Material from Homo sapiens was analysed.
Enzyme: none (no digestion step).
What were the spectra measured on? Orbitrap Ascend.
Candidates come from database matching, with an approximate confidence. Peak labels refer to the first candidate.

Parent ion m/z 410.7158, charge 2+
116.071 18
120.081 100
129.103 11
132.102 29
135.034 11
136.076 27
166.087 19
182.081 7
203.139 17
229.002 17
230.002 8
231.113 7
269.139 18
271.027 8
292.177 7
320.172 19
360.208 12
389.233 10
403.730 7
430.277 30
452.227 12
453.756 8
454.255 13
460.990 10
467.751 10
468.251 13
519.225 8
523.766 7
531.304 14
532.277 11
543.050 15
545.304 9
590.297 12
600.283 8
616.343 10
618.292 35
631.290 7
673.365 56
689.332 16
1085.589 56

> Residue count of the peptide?
Length: 8 residues.

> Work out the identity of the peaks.
132.102 y1 | 203.139 y2 | 519.225 b5 | 618.292 b6 | 689.332 b7 | 600.283 b6-H2O | 590.297 a6

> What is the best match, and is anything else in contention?
KDMGSVAL
Estimated probability: 0.99
Lower-ranked matches: -

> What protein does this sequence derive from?
GPN-loop GTPase 1 (GPN1, Q9HCN4), residues 297 to 304.